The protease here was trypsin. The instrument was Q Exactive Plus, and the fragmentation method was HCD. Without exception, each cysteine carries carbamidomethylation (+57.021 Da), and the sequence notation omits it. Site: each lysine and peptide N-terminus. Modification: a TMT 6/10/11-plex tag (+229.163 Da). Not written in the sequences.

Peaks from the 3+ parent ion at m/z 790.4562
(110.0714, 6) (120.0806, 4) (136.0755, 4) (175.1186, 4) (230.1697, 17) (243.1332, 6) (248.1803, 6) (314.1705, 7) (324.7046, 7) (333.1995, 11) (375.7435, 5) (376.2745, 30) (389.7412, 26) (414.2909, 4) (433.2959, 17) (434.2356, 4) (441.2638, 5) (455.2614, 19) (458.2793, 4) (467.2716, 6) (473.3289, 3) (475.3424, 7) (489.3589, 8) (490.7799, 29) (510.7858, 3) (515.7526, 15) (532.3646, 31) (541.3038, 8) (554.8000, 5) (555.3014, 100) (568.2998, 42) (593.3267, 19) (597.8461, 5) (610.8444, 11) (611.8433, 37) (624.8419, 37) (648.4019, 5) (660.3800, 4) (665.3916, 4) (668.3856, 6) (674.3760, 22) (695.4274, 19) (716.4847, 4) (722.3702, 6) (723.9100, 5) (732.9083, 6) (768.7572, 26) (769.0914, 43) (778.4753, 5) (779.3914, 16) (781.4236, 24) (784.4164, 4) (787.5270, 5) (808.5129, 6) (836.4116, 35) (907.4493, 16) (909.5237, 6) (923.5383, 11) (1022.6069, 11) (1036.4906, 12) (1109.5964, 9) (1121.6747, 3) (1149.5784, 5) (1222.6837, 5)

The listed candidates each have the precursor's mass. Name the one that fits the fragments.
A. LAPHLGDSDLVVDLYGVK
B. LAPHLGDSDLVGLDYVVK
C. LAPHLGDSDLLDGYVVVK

Best fit: A
b and y ions matched to peaks: 18 for A, 12 for B and 10 for C.

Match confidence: 0.99
Identified fragments:
110.0714: imm H
136.0755: imm Y
230.1697: whole tag
314.1705: VVD internal
324.7046: b4++
376.2745: y1+
414.2909: b2+
467.2716: b7++
475.3424: y2+
510.7858: b8++
532.3646: y3+
568.2998: b9++
624.8419: b10++
648.4019: b4+
674.3760: b11++
695.4274: y4+
723.9100: b12++
781.4236: b13++
808.5129: y5+
923.5383: y6+
1022.6069: y7+
1121.6747: y8+